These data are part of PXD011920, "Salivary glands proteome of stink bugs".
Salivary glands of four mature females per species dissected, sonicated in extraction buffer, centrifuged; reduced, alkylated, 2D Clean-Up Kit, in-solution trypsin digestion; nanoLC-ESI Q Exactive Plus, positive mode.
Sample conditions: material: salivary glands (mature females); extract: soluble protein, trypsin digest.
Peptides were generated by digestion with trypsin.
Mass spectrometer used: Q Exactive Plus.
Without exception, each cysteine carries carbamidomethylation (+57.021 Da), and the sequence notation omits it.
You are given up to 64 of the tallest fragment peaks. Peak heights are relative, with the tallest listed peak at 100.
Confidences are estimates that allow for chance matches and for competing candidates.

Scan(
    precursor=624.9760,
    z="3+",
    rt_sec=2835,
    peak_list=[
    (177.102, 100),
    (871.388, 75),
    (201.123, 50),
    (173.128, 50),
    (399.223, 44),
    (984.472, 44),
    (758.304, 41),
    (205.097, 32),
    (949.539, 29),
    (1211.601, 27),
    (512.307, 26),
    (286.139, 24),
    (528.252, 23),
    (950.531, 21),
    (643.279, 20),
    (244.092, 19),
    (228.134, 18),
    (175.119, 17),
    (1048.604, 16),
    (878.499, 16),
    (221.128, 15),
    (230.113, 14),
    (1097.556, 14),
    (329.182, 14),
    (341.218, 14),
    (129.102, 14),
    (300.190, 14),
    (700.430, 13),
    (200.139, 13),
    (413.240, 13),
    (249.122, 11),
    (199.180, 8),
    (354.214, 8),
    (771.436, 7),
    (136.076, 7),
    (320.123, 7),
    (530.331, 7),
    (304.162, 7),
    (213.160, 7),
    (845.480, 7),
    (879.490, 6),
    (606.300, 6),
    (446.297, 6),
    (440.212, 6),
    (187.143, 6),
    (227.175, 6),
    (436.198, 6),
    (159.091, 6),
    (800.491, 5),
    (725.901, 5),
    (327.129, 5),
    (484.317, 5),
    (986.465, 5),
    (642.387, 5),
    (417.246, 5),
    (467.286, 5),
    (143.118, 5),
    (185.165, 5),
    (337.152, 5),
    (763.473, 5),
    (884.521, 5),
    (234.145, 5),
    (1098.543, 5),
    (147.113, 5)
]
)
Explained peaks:
mz,ion
175.12,y1
304.16,y2
528.25,y4
643.28,y5
758.30,y6
871.39,y7
436.20,y7^2
984.47,y8
1097.56,y9
1211.60,y10
606.30,y10^2
205.10,b2
320.12,b3
177.10,a2
199.18,int. LI-CO
200.14,int. IN-CO
227.18,int. LI
228.13,int. IN
230.11,int. QT
244.09,int. DQ
329.18,int. TIN
341.22,int. INL
Peptide call: GFDQTINLILDDSHER
Est. probability: 0.99
Lower-ranked matches: none close
Calculated mass: 1871.9014 Da; Share of listed intensity explained: 51%; Bond coverage: 11 of 15; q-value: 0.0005; Neutral mass: 1871.906 Da; Order not fixed by the main ion series: G1-F2, Q4-I6, S13-H14
Likely co-fragmented peptide: SLVADGFLLVSK, 2+, precursor 624.86. Ions: y1 147.11, b2 201.12, y2 234.15, b3 300.19, y4 446.30, y7 763.47, y8 878.50, y9 949.54, y10 1048.60